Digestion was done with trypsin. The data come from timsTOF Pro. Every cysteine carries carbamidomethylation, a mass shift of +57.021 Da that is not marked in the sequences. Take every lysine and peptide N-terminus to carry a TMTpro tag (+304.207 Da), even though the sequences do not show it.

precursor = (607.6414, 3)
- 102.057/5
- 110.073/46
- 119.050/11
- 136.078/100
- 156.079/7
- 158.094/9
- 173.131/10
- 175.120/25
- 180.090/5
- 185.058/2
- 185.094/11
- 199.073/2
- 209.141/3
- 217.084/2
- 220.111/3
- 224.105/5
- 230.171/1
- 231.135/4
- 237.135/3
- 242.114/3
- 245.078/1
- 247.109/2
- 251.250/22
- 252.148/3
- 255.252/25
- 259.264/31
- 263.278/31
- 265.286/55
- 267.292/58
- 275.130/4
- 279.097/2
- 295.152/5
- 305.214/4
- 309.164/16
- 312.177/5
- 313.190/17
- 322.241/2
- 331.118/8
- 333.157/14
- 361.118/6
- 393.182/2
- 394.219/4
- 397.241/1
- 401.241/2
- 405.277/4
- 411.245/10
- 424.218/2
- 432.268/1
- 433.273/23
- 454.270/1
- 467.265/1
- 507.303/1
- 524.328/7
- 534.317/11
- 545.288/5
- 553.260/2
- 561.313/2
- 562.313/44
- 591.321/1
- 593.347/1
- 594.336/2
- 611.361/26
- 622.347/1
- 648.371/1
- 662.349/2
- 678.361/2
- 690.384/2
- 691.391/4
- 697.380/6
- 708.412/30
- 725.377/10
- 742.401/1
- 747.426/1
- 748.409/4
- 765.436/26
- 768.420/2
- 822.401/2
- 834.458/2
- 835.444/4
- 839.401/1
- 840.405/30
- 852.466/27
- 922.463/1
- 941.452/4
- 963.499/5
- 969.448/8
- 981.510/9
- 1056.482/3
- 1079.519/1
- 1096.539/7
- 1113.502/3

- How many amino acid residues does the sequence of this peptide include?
  Residues: 13.

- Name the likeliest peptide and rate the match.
  QEYDESGPSIVHR (confident, 99%)

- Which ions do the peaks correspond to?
  y1+	175.12
y2+	312.18
y3+	411.25
y4+	524.33
y5+	611.36
y6+	708.41
y7+	765.44
y8+	852.47
y9+	981.51
y10+	1096.54
b1+	433.27
b2+	562.31
b3+	725.38
b4+	840.41
b5+	969.45
b6+	1056.48
b7+	1113.50
y1-NH3+	158.09
y2-NH3+	295.15
y3-NH3+	394.22
y4-NH3+	507.30
y5-H2O+	593.35
y5-NH3+	594.34
y6-NH3+	691.39
y7-H2O+	747.43
y7-NH3+	748.41
y8-H2O+	834.46
y8-NH3+	835.44
y9-H2O+	963.50
y10-NH3+	1079.52
b2-NH3+	545.29
b4-H2O+	822.40
a1+	405.28
a2+	534.32
a3+	697.38
a5+	941.45
internal VH-CO	209.14
internal SGP-H2O	224.11
internal VH	237.14
internal SGP	242.11
internal DE	245.08
internal YD	279.10
internal PSIV	397.24
H immonium	110.07
Y immonium	136.08
intact tag	305.21

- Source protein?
  Actin, cytoplasmic 1 (ACTB, P48975), residues 360 to 372 (not unique: other genes encoding it, 2).